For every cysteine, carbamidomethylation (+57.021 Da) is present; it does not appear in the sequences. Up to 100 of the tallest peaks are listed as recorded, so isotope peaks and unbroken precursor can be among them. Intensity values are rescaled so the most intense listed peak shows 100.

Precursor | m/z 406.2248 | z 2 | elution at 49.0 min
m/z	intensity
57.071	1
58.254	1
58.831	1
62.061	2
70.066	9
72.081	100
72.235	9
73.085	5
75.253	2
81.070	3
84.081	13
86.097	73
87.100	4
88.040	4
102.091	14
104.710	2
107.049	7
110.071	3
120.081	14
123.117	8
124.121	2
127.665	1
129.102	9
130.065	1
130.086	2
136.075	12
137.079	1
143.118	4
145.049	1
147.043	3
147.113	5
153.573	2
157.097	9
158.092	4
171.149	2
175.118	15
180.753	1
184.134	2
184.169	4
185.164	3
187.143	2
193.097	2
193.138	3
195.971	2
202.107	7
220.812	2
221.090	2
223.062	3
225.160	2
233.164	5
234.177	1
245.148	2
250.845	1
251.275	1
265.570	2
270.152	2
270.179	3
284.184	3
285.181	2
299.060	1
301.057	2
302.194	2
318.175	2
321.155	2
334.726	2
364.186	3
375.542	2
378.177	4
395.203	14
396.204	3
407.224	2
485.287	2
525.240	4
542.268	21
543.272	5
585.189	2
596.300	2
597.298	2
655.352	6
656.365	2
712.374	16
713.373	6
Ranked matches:
* VGLFGYR - near certain
Formula: C39H58N10O9 | Theoretical neutral mass: 810.4388 Da | Mass error: -4.6 ppm | Source protein: DUF262 domain-containing protein (NITMOv2_3340, A0A0K2GFJ8) | Protein positions: 351-357 | Residues the ladder does not order: G5-Y6
Fragment assignments: 175.118 y1 +R, 395.203 y3 +GY, 542.268 y4 +F, 655.352 y5 +L, 712.374 y6 +G, 157.097 b2 +VG, 270.179 b3 +L, 158.092 y1-NH3, 321.155 y2-NH3, 378.177 y3-NH3, 525.240 y4-NH3, 129.102 a2, 193.097 internal GY-CO, 221.090 internal GY, 72.081 imm. V, 86.097 imm. L/I, 120.081 imm. F, 136.075 imm. Y, 73.085 imm. V M+1, 87.100 imm. L/I M+1, 137.079 imm. Y M+1, 396.204 y3 M+1, 543.272 y4 M+1, 713.373 y6 M+1

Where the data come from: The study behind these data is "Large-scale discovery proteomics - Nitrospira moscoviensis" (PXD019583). The sample originates from Nitrospira moscoviensis. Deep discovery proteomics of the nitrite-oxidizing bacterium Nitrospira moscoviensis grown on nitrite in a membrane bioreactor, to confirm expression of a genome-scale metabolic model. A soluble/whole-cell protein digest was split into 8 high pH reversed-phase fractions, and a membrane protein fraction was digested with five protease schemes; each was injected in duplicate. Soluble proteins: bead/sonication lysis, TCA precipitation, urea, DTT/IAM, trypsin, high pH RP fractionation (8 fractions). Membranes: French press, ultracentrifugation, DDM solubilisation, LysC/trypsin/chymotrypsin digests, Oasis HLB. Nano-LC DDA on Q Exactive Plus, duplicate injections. Digestion of the proteins employed trypsin.